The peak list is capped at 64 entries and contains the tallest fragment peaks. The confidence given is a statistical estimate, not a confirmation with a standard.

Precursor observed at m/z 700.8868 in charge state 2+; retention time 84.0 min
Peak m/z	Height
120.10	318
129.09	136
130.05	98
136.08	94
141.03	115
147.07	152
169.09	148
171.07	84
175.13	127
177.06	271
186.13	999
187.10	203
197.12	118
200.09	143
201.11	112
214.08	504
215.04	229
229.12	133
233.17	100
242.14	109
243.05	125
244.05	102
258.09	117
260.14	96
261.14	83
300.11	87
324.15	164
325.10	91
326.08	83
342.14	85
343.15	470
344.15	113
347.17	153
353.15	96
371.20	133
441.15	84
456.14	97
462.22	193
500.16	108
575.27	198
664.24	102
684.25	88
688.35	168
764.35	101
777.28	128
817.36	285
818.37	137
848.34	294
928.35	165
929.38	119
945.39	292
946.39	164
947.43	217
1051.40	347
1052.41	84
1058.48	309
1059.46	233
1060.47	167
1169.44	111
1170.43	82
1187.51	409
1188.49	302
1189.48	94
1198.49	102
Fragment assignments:
147.07,y1 +K
260.14,y2 +L
347.17,y3 +S
462.22,y4 +D
575.27,y5 +I
688.35,y6 +I
817.36,y7 +E
945.39,y8 +Q
1058.48,y9 +L
1187.51,y10 +E
214.08,b2 +NV
343.15,b3 +E
456.14,b4 +L
129.09,y1-H2O
242.14,y2-H2O
197.12,b2-NH3
186.13,a2
818.37,y7 M+1
946.39,y8 M+1
1059.46,y9 M+1
1188.49,y10 M+1
Sequences that fit:
  NVELQEIIDSLK [99%]
Modified residues: none | Molecular formula: C61H105N15O22 | Calculated mass: 1399.7559 Da | Matched intensity: 49% | Bond coverage: 10 of 11 | Species: Exaiptasia diaphana | Neutral mass: 1399.759 Da

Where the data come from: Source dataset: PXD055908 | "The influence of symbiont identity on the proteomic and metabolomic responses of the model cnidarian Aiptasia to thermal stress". The sample derives from Exaiptasia diaphana. The proteins underwent trypsin digestion. MS instrument: Orbitrap Fusion Lumos | fragmentation: HCD. Expect fragment mass errors of up to 0.5 m/z.